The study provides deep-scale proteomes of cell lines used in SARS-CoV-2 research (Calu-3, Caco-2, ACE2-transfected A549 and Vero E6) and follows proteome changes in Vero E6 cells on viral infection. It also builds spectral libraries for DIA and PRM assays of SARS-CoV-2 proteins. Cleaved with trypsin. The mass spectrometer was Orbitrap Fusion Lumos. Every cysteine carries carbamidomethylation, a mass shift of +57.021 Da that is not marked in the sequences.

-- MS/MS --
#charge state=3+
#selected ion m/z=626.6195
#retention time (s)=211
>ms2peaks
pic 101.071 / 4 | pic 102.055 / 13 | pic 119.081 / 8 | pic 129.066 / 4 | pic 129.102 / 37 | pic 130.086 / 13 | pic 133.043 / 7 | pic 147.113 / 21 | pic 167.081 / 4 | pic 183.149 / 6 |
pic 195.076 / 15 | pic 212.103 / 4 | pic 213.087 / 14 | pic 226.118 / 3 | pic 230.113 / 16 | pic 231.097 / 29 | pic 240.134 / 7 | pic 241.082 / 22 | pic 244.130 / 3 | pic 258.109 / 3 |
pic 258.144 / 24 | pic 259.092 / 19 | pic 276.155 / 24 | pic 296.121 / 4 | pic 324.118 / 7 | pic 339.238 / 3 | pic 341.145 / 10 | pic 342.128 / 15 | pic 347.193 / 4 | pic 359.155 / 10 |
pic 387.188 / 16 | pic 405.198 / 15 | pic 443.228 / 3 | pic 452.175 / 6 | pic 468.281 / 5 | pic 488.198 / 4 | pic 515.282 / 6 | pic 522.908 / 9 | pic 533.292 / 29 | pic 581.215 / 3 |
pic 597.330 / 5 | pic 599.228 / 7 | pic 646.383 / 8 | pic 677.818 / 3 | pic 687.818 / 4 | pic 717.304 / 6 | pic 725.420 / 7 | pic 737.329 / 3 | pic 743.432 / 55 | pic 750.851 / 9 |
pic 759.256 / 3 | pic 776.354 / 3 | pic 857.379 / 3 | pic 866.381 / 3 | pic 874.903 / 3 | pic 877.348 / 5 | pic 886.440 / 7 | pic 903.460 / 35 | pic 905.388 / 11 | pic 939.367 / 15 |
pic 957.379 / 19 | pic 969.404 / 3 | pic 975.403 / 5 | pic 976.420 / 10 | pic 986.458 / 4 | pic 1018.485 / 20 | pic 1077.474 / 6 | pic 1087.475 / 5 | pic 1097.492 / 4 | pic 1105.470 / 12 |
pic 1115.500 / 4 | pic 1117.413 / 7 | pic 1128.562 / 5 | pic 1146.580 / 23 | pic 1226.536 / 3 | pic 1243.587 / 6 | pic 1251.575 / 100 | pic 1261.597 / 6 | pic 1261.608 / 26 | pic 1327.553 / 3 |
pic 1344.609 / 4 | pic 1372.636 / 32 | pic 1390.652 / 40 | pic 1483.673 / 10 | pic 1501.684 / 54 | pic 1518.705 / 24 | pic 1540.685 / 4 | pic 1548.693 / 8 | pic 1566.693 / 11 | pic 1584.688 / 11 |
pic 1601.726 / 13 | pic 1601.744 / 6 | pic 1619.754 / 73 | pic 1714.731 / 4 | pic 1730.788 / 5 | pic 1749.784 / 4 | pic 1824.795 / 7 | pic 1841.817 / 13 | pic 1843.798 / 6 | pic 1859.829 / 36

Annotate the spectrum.
147.11 → y1
276.16 → y2
405.20 → y3
533.29 → y4
646.38 → y5
743.43 → y6
903.46 → y7
1018.49 → y8
1146.58 → y9
1261.61 → y10
1390.65 → y11
1518.71 → y12
1619.75 → y13
874.90 → y14^2
259.09 → b2
488.20 → b4
737.33 → b12^2
129.10 → y1-H2O
130.09 → y1-NH3
258.14 → y2-H2O
387.19 → y3-H2O
515.28 → y4-H2O
725.42 → y6-H2O
886.44 → y7-NH3
443.23 → y7-H2O^2
1128.56 → y9-H2O
1243.59 → y10-H2O
1372.64 → y11-H2O
1501.68 → y12-NH3
750.85 → y12-H2O^2
1601.74 → y13-H2O
1730.79 → y14-H2O
241.08 → b2-H2O
342.13 → b3-H2O
599.23 → b5-H2O
957.38 → b8-H2O
1117.41 → b9-H2O
1327.55 → b11-H2O
1584.69 → b13-H2O
102.06 → a1
231.10 → a2
212.10 → internal TQ-H2O
230.11 → internal TQ
244.13 → internal DK
258.11 → internal QE
339.24 → internal PIK
341.15 → internal ETQ-H2O
359.16 → internal ETQ
468.28 → internal PIKE
101.07 → imm(Q)
133.04 → imm(C(cam))

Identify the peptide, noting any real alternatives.
EETQEDKDCPIKEEK
Certainty: 99%
Also possible: none close

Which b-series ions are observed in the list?
b2, b4 and b12.

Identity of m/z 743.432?
The signal at m/z 743.432 is annotated y6: the last 6 residues (PIKEEK), charge 1+.

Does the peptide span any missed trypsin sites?
The count is 2, after K7 and K12.

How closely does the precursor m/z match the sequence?
theoretical_mz=626.6193; error=+0.3 ppm.